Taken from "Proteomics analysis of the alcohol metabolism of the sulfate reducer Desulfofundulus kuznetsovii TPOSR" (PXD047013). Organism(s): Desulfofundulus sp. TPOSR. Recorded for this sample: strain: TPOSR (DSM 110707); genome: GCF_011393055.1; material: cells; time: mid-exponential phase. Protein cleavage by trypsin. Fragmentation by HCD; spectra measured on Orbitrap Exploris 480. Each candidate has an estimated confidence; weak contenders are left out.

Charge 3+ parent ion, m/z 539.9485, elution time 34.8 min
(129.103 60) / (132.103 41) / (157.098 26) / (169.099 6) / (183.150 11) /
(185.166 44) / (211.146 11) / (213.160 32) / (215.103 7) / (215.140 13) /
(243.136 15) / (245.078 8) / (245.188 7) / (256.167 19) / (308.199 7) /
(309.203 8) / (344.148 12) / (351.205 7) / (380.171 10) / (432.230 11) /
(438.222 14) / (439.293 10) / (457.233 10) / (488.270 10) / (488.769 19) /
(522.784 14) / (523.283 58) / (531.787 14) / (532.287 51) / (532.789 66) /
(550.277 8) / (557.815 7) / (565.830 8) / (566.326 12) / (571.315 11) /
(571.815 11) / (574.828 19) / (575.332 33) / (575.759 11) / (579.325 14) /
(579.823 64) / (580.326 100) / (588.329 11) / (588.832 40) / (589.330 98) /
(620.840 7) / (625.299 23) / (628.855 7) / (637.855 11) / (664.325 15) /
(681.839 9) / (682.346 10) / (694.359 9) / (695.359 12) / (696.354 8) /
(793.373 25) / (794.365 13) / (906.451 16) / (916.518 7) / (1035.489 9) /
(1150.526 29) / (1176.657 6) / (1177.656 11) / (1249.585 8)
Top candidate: GVVLVDEIENGLHHS (prob. 0.99)
PTMs: none
Elemental formula: C70H112N20O24
Calculated mass: 1616.8158 Da
Mass error: +4.8 ppm
Share of listed intensity explained: 23%
Backbone bonds with an ion: 10 of 14
Measured neutral mass: 1616.824 Da
Order not fixed by the main ion series: G1-V2, G11-L12, H13-S15
Peak annotations: a2 129.103 | y10 1150.526 | b2 157.098 | y7 793.373 | y11^2 625.299 | b3 256.167 | y8 906.451 | y6 664.325 | internal VDE 344.148 | y10^2 575.759 | y3 380.171 | y12^2 13C 682.346 | internal LVDE 457.233 | y9 1035.489 | y12^2 681.839 | y5 550.277 | y11 1249.585